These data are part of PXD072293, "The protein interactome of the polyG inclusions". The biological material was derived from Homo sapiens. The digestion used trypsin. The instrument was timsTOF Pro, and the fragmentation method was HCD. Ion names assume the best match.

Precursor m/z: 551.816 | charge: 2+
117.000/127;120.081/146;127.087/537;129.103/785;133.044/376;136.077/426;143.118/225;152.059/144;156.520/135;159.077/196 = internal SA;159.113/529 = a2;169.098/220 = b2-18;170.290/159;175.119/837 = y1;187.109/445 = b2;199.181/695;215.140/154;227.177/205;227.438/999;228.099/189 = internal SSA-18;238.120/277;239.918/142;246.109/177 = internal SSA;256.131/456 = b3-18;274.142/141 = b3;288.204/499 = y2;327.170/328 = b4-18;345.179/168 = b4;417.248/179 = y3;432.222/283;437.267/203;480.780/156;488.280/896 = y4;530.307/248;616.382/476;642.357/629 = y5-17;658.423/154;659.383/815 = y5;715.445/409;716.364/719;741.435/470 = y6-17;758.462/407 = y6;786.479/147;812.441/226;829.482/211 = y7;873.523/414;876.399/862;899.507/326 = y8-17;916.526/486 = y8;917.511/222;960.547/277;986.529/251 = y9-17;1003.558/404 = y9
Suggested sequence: VSSAVK[Carbamyl]AELR (0.90)
Modifications: carbamylation on K6; Monoisotopic mass: 1101.6142 Da; Bond coverage: 9 of 9; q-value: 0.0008; Organism: Homo sapiens; Neutral mass: 1101.617 Da; Stretches of unproven order: none